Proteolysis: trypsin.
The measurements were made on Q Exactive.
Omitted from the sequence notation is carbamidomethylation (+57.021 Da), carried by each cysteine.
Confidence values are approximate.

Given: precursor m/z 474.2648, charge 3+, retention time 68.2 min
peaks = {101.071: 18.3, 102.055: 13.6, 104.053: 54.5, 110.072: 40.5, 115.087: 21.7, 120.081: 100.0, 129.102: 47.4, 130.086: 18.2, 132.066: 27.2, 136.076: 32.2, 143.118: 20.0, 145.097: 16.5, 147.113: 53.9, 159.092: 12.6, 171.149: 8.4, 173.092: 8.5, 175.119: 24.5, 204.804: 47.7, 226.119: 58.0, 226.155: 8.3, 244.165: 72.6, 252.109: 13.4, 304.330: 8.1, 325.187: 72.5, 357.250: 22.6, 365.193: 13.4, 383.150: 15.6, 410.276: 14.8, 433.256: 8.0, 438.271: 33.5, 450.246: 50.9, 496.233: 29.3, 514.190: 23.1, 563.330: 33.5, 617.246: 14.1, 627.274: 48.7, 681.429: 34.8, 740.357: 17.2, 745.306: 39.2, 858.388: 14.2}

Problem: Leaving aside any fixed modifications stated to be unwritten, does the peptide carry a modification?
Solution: No reportable modification.

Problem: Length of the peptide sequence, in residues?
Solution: Residues: 13.

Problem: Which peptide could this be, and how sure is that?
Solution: {"LGGHMMIPQVLPK": "confident"}

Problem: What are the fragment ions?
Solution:
147.113,y1
244.165,y2
357.250,y3
681.429,y6
365.193,b4
496.233,b5
627.274,b6
740.357,b7
129.102,y1-H2O
130.086,y1-NH3
226.155,y2-H2O
143.118,a2
252.109,int. GGH
325.187,int. PQV
383.150,int. GGHM
438.271,int. IPQV
101.071,imm Q
104.053,imm M
110.072,imm H

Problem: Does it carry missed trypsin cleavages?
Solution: None.